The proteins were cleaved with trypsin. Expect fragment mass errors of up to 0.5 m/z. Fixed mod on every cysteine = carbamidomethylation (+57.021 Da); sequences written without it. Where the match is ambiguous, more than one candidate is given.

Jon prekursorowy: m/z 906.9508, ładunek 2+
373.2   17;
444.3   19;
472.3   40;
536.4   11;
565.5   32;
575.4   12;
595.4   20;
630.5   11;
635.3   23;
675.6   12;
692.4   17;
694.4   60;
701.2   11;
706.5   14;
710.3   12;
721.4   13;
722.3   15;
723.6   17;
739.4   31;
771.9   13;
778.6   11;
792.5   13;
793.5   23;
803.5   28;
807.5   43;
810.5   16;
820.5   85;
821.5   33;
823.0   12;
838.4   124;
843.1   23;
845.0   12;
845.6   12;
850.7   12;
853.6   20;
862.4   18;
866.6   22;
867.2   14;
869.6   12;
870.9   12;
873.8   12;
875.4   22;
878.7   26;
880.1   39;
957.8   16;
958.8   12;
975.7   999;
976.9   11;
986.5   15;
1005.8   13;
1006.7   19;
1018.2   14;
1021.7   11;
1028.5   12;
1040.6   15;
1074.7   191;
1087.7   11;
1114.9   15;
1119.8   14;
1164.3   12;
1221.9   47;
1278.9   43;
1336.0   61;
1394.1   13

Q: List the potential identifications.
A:
  YADQGGFVPALENLYR (99%)

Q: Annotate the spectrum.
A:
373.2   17 ?;
444.3   19 ?;
472.3   40 ?;
536.4   11 ?;
565.5   32 y4;
575.4   12 ?;
595.4   20 ?;
630.5   11 ?;
635.3   23 ?;
675.6   12 ?;
692.4   17 ?;
694.4   60 y5;
701.2   11 ?;
706.5   14 ?;
710.3   12 ?;
721.4   13 ?;
722.3   15 ?;
723.6   17 ?;
739.4   31 b7;
771.9   13 ?;
778.6   11 ?;
792.5   13 ?;
793.5   23 ?;
803.5   28 ?;
807.5   43 y6;
810.5   16 ?;
820.5   85 b8-H2O;
821.5   33 ?;
823.0   12 ?;
838.4   124 b8;
843.1   23 ?;
845.0   12 ?;
845.6   12 ?;
850.7   12 ?;
853.6   20 ?;
862.4   18 ?;
866.6   22 ?;
867.2   14 ?;
869.6   12 ?;
870.9   12 ?;
873.8   12 ?;
875.4   22 ?;
878.7   26 y7;
880.1   39 ?;
957.8   16 ?;
958.8   12 ?;
975.7   999 y8;
976.9   11 y8 isotope;
986.5   15 ?;
1005.8   13 ?;
1006.7   19 ?;
1018.2   14 ?;
1021.7   11 ?;
1028.5   12 ?;
1040.6   15 ?;
1074.7   191 y9;
1087.7   11 ?;
1114.9   15 ?;
1119.8   14 ?;
1164.3   12 ?;
1221.9   47 y10;
1278.9   43 y11;
1336.0   61 y12;
1394.1   13 ?

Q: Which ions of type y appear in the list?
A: y4, y5, y6, y7, y8, y9, y10, y11 and y12.